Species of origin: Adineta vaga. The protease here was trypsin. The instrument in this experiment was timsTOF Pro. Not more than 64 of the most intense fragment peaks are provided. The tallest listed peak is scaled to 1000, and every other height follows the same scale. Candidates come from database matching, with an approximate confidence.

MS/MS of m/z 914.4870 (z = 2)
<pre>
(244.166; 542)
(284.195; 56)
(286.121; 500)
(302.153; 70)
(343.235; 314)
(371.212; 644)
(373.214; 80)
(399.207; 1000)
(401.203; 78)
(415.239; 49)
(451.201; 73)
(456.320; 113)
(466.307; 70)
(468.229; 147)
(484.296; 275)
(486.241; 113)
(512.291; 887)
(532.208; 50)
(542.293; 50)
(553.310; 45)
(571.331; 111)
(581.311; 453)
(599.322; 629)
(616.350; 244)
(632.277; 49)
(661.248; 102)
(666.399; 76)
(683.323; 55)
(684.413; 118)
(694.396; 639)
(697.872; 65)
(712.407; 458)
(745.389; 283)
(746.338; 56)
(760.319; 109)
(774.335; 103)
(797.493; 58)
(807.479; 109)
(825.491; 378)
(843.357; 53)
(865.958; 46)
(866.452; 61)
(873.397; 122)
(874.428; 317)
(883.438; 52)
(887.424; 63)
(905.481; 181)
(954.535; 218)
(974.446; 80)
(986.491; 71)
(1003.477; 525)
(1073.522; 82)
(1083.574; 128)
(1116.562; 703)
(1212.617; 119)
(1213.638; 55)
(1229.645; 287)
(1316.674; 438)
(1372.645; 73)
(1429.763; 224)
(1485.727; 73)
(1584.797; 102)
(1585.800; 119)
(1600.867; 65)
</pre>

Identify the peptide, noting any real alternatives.
PMGILSILEEEC(cam)IVPK
ID confidence: 99%
Other possibilities: none in contention

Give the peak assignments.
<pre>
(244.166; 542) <y_2>
(284.195; 56) <GIL internal>
(286.121; 500) <b_3>
(302.153; 70) <MGI internal>
(343.235; 314) <y_3>
(371.212; 644) <a_4>
(373.214; 80) <?>
(399.207; 1000) <b_4>
(401.203; 78) <?>
(415.239; 49) <MGIL internal>
(451.201; 73) <?>
(456.320; 113) <y_4>
(466.307; 70) <?>
(468.229; 147) <?>
(484.296; 275) <a_5>
(486.241; 113) <?>
(512.291; 887) <b_5>
(532.208; 50) <EEC(cam)I internal>
(542.293; 50) <?>
(553.310; 45) <?>
(571.331; 111) <a_6>
(581.311; 453) <b_6-H2O>
(599.322; 629) <b_6>
(616.350; 244) <y_5>
(632.277; 49) <?>
(661.248; 102) <?>
(666.399; 76) <?>
(683.323; 55) <?>
(684.413; 118) <a_7>
(694.396; 639) <b_7-H2O>
(697.872; 65) <?>
(712.407; 458) <b_7>
(745.389; 283) <y_6>
(746.338; 56) <?>
(760.319; 109) <?>
(774.335; 103) <?>
(797.493; 58) <a_8>
(807.479; 109) <b_8-H2O>
(825.491; 378) <b_8>
(843.357; 53) <?>
(865.958; 46) <y_15++>
(866.452; 61) <y_15++ 13C>
(873.397; 122) <?>
(874.428; 317) <y_7>
(883.438; 52) <?>
(887.424; 63) <?>
(905.481; 181) <p-H2O++>
(954.535; 218) <b_9>
(974.446; 80) <?>
(986.491; 71) <?>
(1003.477; 525) <y_8>
(1073.522; 82) <?>
(1083.574; 128) <b_10>
(1116.562; 703) <y_9>
(1212.617; 119) <b_11>
(1213.638; 55) <?>
(1229.645; 287) <y_10>
(1316.674; 438) <y_11>
(1372.645; 73) <b_12>
(1429.763; 224) <y_12>
(1485.727; 73) <b_13>
(1584.797; 102) <b_14>
(1585.800; 119) <b_14 13C>
(1600.867; 65) <?>
</pre>